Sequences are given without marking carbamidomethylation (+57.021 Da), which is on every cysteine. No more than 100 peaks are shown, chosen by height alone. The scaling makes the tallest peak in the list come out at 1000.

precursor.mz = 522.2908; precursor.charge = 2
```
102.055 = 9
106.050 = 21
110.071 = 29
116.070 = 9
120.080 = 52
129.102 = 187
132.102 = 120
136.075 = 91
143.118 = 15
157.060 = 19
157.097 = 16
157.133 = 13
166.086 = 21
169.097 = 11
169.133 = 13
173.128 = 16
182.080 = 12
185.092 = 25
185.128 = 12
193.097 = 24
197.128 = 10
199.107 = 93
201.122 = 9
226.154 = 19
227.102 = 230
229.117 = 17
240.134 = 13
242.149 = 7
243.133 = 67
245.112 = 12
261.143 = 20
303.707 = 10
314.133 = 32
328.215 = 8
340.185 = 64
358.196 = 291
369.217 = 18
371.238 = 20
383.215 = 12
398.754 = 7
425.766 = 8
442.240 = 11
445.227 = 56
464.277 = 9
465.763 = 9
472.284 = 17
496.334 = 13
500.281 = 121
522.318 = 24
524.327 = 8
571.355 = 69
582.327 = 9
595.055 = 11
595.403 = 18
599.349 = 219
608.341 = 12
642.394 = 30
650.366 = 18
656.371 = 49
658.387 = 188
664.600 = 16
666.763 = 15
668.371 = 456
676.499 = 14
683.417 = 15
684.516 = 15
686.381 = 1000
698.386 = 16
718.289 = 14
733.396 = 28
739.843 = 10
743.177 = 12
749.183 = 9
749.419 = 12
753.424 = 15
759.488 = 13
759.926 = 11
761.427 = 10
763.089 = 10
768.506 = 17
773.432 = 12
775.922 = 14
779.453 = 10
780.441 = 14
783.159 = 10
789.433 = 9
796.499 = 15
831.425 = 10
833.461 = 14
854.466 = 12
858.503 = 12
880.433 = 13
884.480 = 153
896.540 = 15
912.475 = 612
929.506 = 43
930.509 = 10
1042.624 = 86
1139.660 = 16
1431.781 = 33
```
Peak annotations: y1 at 132.102, y2 at 261.143, y3 at 358.196, y4 at 445.227, b3 at 371.238, b4 at 500.281, b5 at 599.349, b6 at 686.381, b8 at 912.475, y2-H2O at 243.133, y3-H2O at 340.185, b5-NH3 at 582.327, b6-H2O at 668.371, b7-H2O^2 at 383.215, a4 at 472.284, a5 at 571.355, a6 at 658.387, a8 at 884.480, SP-CO internal at 157.097, SP internal at 185.092, PE-CO internal at 199.107, EV-CO internal at 201.122, PE internal at 227.102, EV internal at 229.117, SPE internal at 314.133, imm. E at 102.055
Top candidate: RLTEVSPEL 0.99
Modifications: none
Molecular formula: C45H78N12O16
Error: +1.1 ppm
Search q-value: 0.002
Source protein: Short stature homeobox protein 2 (SHOX2, O60902)
Precursor neutral mass: 1042.567 Da
Residues whose order the peaks leave open: R1-T3

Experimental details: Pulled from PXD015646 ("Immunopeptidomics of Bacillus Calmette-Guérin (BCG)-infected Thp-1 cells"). Conditions of this sample: organism: Homo sapiens infected with Mycobacterium bovis BCG; strain: THP-1; material: macrophage-like cells (PMA-differentiated); treatment: infection with BCG-GFP; extract: HLA class I-bound peptides (W6/32 immunoprecipitation); fraction: pooled odd HPLC fractions. These are peptides measured without any protease digest. Spectrometer: Orbitrap Fusion Lumos.